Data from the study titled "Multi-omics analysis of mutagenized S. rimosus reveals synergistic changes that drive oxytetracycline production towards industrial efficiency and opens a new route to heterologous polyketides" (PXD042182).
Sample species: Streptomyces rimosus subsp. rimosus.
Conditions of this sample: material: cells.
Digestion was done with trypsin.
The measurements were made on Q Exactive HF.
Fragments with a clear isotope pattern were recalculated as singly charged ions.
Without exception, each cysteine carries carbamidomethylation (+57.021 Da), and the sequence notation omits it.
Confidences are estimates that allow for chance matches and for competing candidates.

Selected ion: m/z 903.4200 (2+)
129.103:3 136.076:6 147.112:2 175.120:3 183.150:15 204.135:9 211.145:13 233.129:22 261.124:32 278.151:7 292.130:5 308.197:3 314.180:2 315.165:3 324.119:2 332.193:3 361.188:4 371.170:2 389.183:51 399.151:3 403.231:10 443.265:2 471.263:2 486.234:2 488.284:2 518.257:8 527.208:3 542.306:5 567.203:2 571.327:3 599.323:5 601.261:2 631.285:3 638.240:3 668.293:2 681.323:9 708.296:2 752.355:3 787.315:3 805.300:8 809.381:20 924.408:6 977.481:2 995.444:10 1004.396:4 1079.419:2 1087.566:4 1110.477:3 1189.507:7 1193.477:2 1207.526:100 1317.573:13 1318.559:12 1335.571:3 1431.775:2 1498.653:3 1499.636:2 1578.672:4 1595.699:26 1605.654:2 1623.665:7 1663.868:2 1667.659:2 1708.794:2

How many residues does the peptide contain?
It contains 17 residues.

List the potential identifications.
PLPYQPDADGAYDAQGK (99%)

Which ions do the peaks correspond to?
ion	m/z
y1-18	129.103
Y immonium	136.076
y1	147.112
a2	183.150
y2	204.135
b2	211.145
internal-PY-28	233.129
internal-PY	261.124
internal-YQ	292.130
b3	308.197
y3-18	314.180
y3-17	315.165
y3	332.193
internal-PYQ	389.183
internal-PDAD	399.151
y4	403.231
a4	443.265
b4	471.263
internal-PYQP	486.234
y5	518.257
internal-PDADGA	527.208
a5	571.327
b5	599.323
internal-PYQPD	601.261
y13^2+	668.293
y6	681.323
y7	752.355
y8	809.381
y9	924.408
y10	995.444
y11	1110.477
y12-18	1189.507
y12	1207.526
y13-18	1317.573
y13-17	1318.559
y13	1335.571
y14	1498.653
y15-17	1578.672
y15	1595.699
y16	1708.794

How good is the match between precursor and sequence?
The calculated m/z equals 903.4207; accordingly, the error equals -0.7 ppm.

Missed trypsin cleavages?
Zero missed sites.